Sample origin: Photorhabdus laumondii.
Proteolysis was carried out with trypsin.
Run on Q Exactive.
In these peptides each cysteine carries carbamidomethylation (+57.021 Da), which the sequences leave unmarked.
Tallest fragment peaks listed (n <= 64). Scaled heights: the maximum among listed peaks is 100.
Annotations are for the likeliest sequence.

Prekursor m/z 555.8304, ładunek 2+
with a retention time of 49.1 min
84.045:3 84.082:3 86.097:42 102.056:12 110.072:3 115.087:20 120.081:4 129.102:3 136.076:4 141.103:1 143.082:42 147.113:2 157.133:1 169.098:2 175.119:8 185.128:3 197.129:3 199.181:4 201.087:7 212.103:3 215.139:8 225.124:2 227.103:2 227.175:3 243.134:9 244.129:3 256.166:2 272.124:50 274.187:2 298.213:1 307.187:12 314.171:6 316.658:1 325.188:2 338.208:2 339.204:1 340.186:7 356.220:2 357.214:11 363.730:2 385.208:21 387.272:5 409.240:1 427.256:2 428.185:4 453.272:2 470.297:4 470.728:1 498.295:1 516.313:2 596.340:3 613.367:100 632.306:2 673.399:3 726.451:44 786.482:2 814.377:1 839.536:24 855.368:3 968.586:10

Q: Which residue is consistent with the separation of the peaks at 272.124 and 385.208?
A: The two peaks differ by 113.084; this matches leucine or isoleucine (L/I), residue mass 113.084.

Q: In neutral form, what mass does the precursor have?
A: Mass (neutral) 1109.646 Da, computed as (m/z − 1.00728) × 2.

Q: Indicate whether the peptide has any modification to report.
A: No, there is none to report.

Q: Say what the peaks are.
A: 84.045 = Imm-E-H2O | 86.097 = Imm-L/I | 102.056 = Imm-E | 115.087 = a2 | 143.082 = b2 | 175.119 = y1 | 199.181 = internal IL-CO | 201.087 = internal AE | 215.139 = internal EI-CO | 225.124 = internal EI-H2O | 227.103 = internal PE | 227.175 = internal IL | 243.134 = internal EI | 244.129 = a3 | 272.124 = b3 | 274.187 = y2 | 307.187 = y5++ | 314.171 = internal AEI | 338.208 = internal EIL-H2O | 340.186 = internal LPE | 356.220 = internal EIL | 357.214 = a4 | 363.730 = y6++ | 385.208 = b4 | 387.272 = y3 | 427.256 = internal AEIL | 453.272 = internal EILP | 470.297 = a5 | 498.295 = b5 | 516.313 = y4 | 596.340 = y5-NH3 | 613.367 = y5 | 726.451 = y6 | 839.536 = y7 | 968.586 = y8

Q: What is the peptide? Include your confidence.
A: {"AAEILPELVR": "99%"}

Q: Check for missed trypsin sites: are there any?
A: Zero missed sites.